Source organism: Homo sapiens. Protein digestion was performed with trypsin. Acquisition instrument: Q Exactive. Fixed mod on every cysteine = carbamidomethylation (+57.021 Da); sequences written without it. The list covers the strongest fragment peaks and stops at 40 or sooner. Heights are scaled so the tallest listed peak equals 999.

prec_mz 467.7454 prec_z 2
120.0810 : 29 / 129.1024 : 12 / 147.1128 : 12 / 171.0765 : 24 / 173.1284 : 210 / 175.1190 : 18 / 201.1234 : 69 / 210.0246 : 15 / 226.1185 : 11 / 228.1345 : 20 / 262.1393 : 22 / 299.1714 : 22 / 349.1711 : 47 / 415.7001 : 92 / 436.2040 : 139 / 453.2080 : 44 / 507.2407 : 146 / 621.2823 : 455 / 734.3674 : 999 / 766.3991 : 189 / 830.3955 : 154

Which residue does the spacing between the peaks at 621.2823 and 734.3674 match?
Between the peaks lies a gap of 113.0851, matching leucine or isoleucine (L/I), for which the residue mass is 113.0841.

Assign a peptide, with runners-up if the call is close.
SLLNASSDK - almost certain

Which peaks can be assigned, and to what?
147.1128 → y1+
262.1393 → y2+
349.1711 → y3+
436.2040 → y4+
507.2407 → y5+
621.2823 → y6+
734.3674 → y7+
201.1234 → b2+
129.1024 → y1-H2O+
173.1284 → a2+
228.1345 → internal-LN
299.1714 → internal-LNA

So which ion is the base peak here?
Ion y7+ is the peak at m/z 734.3674: the last 7 residues (LNASSDK), charge 1+.